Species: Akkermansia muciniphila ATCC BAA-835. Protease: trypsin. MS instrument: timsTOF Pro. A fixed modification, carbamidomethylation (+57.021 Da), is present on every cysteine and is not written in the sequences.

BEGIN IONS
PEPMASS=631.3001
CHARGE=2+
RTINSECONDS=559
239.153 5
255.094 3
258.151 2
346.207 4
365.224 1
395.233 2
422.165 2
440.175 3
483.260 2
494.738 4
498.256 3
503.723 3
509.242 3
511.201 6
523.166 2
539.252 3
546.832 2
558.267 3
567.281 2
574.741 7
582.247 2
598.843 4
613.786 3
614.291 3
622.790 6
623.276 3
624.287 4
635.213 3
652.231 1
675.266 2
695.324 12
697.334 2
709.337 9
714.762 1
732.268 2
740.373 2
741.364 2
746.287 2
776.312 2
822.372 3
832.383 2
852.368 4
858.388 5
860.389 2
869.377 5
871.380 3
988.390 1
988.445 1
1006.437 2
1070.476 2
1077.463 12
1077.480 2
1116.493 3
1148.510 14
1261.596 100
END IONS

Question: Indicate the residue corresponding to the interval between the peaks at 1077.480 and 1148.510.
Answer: Gap 71.030: alanine (A), residue mass 71.037.

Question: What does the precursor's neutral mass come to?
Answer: Taking the proton mass 1.00728 off the m/z and then multiplying by 2 gives 1260.586 Da.

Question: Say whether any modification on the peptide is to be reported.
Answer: None.

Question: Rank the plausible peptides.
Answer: IAAHCAAYEQK
Estimated confidence: 0.99
Could also be: nothing close

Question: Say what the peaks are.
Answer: {"503.72": "y8^2", "567.28": "y4", "622.79": "parent-NH3^2", "624.29": "b6", "695.32": "b7", "858.39": "b8", "869.38": "y7", "1006.44": "y8", "1077.48": "y9", "1148.51": "y10", "1261.60": "parent"}

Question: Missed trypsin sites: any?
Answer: No site was missed.